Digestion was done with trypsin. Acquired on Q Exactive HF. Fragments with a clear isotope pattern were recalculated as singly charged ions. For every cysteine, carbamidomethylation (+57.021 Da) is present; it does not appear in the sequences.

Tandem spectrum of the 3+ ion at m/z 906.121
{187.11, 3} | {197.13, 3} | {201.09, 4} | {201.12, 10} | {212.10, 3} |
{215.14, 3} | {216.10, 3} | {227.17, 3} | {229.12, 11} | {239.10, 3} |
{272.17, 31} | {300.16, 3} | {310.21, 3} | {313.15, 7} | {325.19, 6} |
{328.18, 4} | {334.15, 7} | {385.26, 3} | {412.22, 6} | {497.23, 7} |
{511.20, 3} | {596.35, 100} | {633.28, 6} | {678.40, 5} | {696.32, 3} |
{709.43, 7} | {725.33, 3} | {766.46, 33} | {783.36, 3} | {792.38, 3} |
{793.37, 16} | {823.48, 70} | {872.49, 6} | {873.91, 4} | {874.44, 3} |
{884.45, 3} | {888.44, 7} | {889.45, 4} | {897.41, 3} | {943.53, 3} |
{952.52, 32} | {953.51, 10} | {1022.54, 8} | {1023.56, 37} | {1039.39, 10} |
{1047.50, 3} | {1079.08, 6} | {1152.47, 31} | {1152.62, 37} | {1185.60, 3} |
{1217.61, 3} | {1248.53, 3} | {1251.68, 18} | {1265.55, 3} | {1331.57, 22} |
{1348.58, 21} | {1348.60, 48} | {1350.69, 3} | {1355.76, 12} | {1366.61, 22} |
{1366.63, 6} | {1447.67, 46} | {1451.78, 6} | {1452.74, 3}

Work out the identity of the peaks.
197.13 [internal-LT-H2O], 201.09 [internal-EA], 201.12 [internal-TV], 212.10 [internal-PN], 215.14 [internal-LT], 216.10 [internal-NT], 227.17 [internal-LL], 229.12 [internal-VE], 272.17 [y2], 300.16 [internal-VEA], 325.19 [internal-LPN], 334.15 [b2], 385.26 [y3], 596.35 [y5], 709.43 [y6], 766.46 [y7], 823.48 [y8], 952.52 [y9], 1023.56 [y10], 1039.39 [b8], 1152.47 [b9], 1152.62 [y11], 1248.53 [b10-NH3], 1251.68 [y12], 1265.55 [b10], 1348.60 [b11-H2O], 1366.61 [b11], 1447.67 [b12-H2O], 1451.78 [y14]

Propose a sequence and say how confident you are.
FWNM[Oxidation]DNTNLLTVVEAEGGLPNLPR [99%]

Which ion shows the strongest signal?
Peak at m/z 596.35, assigned y5: the last 5 residues (PNLPR), charge 1+.

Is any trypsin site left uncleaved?
None.